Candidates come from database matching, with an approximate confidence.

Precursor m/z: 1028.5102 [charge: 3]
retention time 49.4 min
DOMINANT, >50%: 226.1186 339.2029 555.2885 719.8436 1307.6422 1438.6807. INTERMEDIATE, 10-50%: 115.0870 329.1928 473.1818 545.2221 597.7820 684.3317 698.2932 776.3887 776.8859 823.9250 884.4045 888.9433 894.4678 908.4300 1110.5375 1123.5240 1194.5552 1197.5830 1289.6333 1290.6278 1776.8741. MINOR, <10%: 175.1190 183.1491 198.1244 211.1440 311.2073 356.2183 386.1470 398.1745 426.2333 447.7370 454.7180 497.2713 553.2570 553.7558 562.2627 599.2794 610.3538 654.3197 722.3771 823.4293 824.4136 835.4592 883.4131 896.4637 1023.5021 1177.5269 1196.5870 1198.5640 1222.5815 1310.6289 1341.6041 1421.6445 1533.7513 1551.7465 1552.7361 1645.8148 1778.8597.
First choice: SPC[Carbamidomethyl]QPQPLSQALPQLPGSSSEPLEPEPGR (99%)
Molecular formula: C132H211N37O46S | Calculated mass: 3082.5030 Da | Cleavages seen: 16 of 28 | Neutral mass: 3082.509 Da
Peak assignments:
- 175.1190: y(1)
- 183.1491: int(PL-CO)
- 198.1244: int(QP-CO)
- 211.1440: int(PL)
- 226.1186: int(QP)
- 329.1928: y(3)
- 339.2029: int(QPL)
- 386.1470: int(PC[Carbamidomethyl]Q)
- 426.2333: int(QPLS)
- 447.7370: y(8)^2
- 473.1818: b(4)
- 497.2713: int(PLSQA)
- 545.2221: int(PGSSSE)
- 555.2885: y(5)
- 610.3538: int(PLSQAL)
- 684.3317: y(6)
- 698.2932: b(6)
- 719.8436: y(14)^2
- 776.3887: y(15)^2
- 776.8859: y(15)^2 M+1
- 888.9433: y(17)^2
- 894.4678: y(8)
- 908.4300: b(8)
- 1023.5021: y(9)
- 1110.5375: y(10)
- 1123.5240: b(10)
- 1177.5269: b(11)-NH3
- 1194.5552: b(11)
- 1197.5830: y(11)
- 1289.6333: b(12)-H2O
- 1290.6278: b(12)-H2O M+1
- 1307.6422: b(12)
- 1421.6445: y(14)-NH3
- 1438.6807: y(14)
- 1533.7513: y(15)-H2O
- 1776.8741: y(17)

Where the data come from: Sample origin: Homo sapiens. The sample: strain: HEK293T; medium: DMEM with 10% fetal calf serum and 2 mM glutamine; method: Q Exactive, HCD, label-free. Fragmented using HCD.